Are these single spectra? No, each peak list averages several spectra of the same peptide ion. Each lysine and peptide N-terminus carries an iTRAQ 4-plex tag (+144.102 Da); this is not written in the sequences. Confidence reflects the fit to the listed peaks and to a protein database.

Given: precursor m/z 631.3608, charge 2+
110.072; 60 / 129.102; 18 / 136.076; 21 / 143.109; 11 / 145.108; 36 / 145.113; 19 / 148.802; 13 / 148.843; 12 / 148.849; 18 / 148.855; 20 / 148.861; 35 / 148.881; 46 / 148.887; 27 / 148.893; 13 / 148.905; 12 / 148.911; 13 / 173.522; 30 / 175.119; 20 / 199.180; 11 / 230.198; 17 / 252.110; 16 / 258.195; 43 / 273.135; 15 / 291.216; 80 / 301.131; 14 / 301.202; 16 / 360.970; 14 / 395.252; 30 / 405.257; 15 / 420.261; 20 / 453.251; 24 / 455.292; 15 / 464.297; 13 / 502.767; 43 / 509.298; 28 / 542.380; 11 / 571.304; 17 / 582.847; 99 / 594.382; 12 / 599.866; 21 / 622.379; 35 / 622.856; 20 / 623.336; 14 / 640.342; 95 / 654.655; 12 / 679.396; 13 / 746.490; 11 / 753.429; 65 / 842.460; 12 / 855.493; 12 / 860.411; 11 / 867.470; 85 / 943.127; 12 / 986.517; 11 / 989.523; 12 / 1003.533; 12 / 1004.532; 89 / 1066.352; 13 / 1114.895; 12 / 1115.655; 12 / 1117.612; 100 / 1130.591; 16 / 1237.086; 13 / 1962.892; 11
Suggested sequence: LHNLGYEK (confidence 99%)
Mods: only the fixed ones
Chemical formula: C52[13C]6H92N14[15N]2O15
Matched intensity: 49%
Backbone bonds with an ion: 7 of 7
Residues the ladder does not order: none
Fragment assignments: 110.07 immonium H, 136.08 immonium Y, 145.11 intact tag, 230.20 a_1, 252.11 HN internal, 258.20 b_1, 291.22 y_1, 395.25 b_2, 420.26 y_2, 502.77 y_7^2+, 509.30 b_3, 594.38 a_4, 622.38 b_4, 622.86 precursor-17^2+, 640.34 y_4, 679.40 b_5, 753.43 y_5, 842.46 b_6, 867.47 y_6, 986.52 y_7-18, 1004.53 y_7

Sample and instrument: The sample is from Plasmodium falciparum. The technique used to fragment the peptides was HCD.